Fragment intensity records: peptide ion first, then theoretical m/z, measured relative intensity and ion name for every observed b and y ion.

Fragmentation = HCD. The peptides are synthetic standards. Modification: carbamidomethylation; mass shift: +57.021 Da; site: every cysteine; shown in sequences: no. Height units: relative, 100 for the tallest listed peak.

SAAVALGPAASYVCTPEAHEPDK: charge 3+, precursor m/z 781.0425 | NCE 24
147.113 1% (y1)
159.076 5% (b2)
230.114 18% (b3)
329.182 11% (b4)
359.193 5% (y3)
400.219 15% (b5)
513.303 8% (b6)
570.325 6% (b7)
766.838 3% (y13++)
802.357 4% (y14++)
886.401 56% (y16++)
914.912 100% (y17++)
922.427 6% (y8)
971.454 43% (y18++)
1006.973 53% (y19++)
1023.474 5% (y9)
1056.507 9% (y20++)
1092.026 4% (y21++)
1183.505 8% (y10)
1282.573 7% (y11)
1445.637 3% (y12)
1532.669 5% (y13)

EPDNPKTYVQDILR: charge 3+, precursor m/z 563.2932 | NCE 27
175.119 6% (y1)
201.147 1% (y3++)
288.203 10% (y2)
322.690 10% (y5++)
372.224 8% (y6++)
401.287 17% (y3)
453.756 1% (y7++)
504.280 1% (y8++)
516.314 65% (y4)
568.327 4% (y9++)
616.854 36% (y10++)
644.373 100% (y5)
673.875 4% (y11++)
731.388 9% (y12++)
743.441 17% (y6)
779.915 2% (y13++)
906.504 5% (y7)
945.431 1% (b8)
1007.552 6% (y8)

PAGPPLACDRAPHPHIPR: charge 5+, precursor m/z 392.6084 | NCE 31
169.097 14% (b2)
175.119 24% (y1)
207.127 15% (y5+++)
226.119 71% (b3)
261.661 59% (y4++)
272.172 36% (y2)
310.187 92% (y5++)
323.171 100% (b4)
360.877 5% (y9+++)
385.256 43% (y3)
420.224 22% (b5)
452.563 6% (y11+++)
462.762 1% (y8++)
476.242 41% (y12+++)
513.937 13% (y13+++)
522.315 43% (y4)
533.308 6% (b6)
540.812 6% (y9++)
598.326 3% (y10++)
619.367 68% (y5)
678.341 12% (y11++)
713.860 18% (y12++)
719.356 1% (b14++)
756.426 3% (y6)
764.376 1% (b8)
770.402 7% (y13++)
853.479 3% (y7)

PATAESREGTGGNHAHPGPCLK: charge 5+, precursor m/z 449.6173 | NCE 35
147.113 31% (y1)
169.097 42% (b2)
260.197 14% (y2)
270.143 15% (y7+++)
270.145 15% (b3)
336.181 100% (y6++)
404.710 7% (y7++)
420.228 11% (y3)
455.876 12% (b14+++)
508.758 10% (y9++)
517.280 52% (y4)
525.242 20% (b16+++)
574.302 61% (y5)
576.600 9% (b18+++)
592.285 24% (y17+++)
614.781 12% (b13++)
635.299 44% (y18+++)
658.978 50% (y19+++)
671.354 78% (y6)
683.311 22% (b14++)
718.829 15% (b15++)
808.413 9% (y7)
1228.555 9% (b13)

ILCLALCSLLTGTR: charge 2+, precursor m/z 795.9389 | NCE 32
175.119 8% (y1)
227.175 22% (b2)
276.167 2% (y2)
333.188 13% (y3)
387.206 57% (b3)
434.236 22% (y4)
500.290 6% (b4)
547.320 17% (y5)
571.327 16% (b5)
660.404 9% (y6)
682.855 3% (y12++)
684.411 3% (b6)
747.436 35% (y7)
907.467 87% (y8)
931.474 2% (b8)
1020.551 87% (y9)
1044.558 1% (b9)
1091.588 100% (y10)
1204.672 43% (y11)
1315.711 1% (b12)
1364.703 35% (y12)
1477.786 3% (y13)

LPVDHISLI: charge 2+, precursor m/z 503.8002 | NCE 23
132.102 51% (y1)
211.144 15% (b2)
245.186 26% (y2)
332.218 7% (y3)
338.195 3% (b6++)
381.711 26% (b7++)
438.253 38% (b8++)
447.258 100% (y8++)
562.298 13% (b5)
675.382 14% (b6)
697.388 6% (y6)
762.414 41% (b7)
796.456 24% (y7)
875.499 48% (b8)
893.509 35% (y8)

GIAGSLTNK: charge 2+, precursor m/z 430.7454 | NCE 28
147.113 8% (y1)
171.113 31% (b2)
242.150 3% (b3)
261.156 7% (y2)
345.693 1% (y7++)
362.203 10% (y3)
475.287 4% (y4)
562.320 8% (y5)
619.341 32% (y6)
690.378 100% (y7)

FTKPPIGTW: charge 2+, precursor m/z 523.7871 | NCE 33
205.097 97% (y1)
249.123 23% (b2)
286.166 1% (b5++)
306.145 33% (y2)
363.166 4% (y3)
371.218 1% (b7++)
377.218 3% (b3)
421.742 2% (b8++)
474.271 6% (b4)
476.250 1% (y4)
571.324 1% (b5)
573.303 12% (y5)
670.356 100% (y6)
684.408 10% (b6)
741.429 14% (b7)
798.451 73% (y7)
842.477 21% (b8)
899.499 31% (y8)

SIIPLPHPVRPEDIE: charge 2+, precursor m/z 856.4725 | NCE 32
148.060 2% (y1)
201.123 70% (b2)
261.145 1% (y2)
314.207 16% (b3)
411.260 16% (b4)
477.748 2% (y8++)
524.344 2% (b5)
546.278 12% (y9++)
594.804 43% (y10++)
602.267 6% (y5)
651.346 3% (y11++)
699.872 39% (y12++)
726.404 3% (b13++)
756.414 10% (y13++)
782.946 2% (b14++)
954.489 100% (y8)
1091.548 11% (y9)
1110.678 2% (b10)
1188.601 62% (y10)
1301.685 7% (y11)
1398.738 55% (y12)
1511.822 1% (y13)

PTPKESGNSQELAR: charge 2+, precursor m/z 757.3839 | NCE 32
175.119 3% (y1)
199.108 4% (b2)
246.156 2% (y2)
359.240 3% (y3)
424.255 1% (b4)
488.283 1% (y4)
553.298 2% (b5)
609.807 11% (y11++)
616.341 1% (y5)
640.330 1% (b6)
658.334 100% (y12++)
703.373 3% (y6)
708.857 11% (y13++)
817.416 2% (y7)
874.438 8% (y8)
961.470 22% (y9)
1026.485 1% (b10)
1090.512 25% (y10)
1218.607 5% (y11)
1315.660 9% (y12)

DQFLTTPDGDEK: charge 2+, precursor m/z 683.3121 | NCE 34
147.113 37% (y1)
244.093 100% (b2)
276.155 8% (y2)
391.161 33% (b3)
448.204 22% (y4)
563.231 5% (y5)
605.293 3% (b5)
660.284 71% (y6)
761.331 24% (y7)
862.379 38% (y8)
975.463 20% (y9)
1122.531 17% (y10)

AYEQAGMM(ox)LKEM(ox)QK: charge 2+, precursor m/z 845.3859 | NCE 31
147.113 19% (y1)
235.108 98% (b2)
275.171 18% (y2)
364.150 39% (b3)
422.207 39% (y3)
492.209 42% (b4)
551.249 39% (y4)
563.246 35% (b5)
564.267 14% (y9++)
599.785 26% (y10++)
620.267 14% (b6)
663.814 43% (y11++)
679.344 41% (y5)
728.336 67% (y12++)
751.308 14% (b7)
792.428 27% (y6)
809.867 8% (y13++)
898.343 9% (b8)
939.464 30% (y7)
1011.427 6% (b9)
1127.526 100% (y9)
1198.563 68% (y10)
1268.565 15% (b11)
1326.621 6% (y11)
1415.600 7% (b12)
1455.664 7% (y12)

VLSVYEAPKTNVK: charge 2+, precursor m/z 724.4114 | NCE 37
147.113 24% (y1)
213.160 64% (b2)
246.181 8% (y2)
300.192 42% (b3)
343.713 5% (y6++)
360.224 12% (y3)
379.232 6% (y7++)
461.272 31% (y4)
525.285 16% (y9++)
589.367 9% (y5)
618.335 5% (y11++)
686.420 100% (y6)
757.457 59% (y7)
886.499 31% (y8)
1049.563 62% (y9)
1148.631 8% (y10)
1235.663 32% (y11)
1348.747 6% (y12)

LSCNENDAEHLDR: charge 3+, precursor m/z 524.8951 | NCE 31
175.119 31% (y1)
201.123 47% (b2)
290.146 15% (y2)
370.688 12% (y6++)
403.230 17% (y3)
428.201 8% (y7++)
485.223 28% (y8++)
540.289 36% (y4)
549.744 28% (y9++)
606.766 62% (y10++)
669.331 22% (y5)
686.781 76% (y11++)
730.297 100% (y12++)
740.369 18% (y6)
969.438 18% (y8)
1098.481 13% (y9)
1212.524 11% (y10)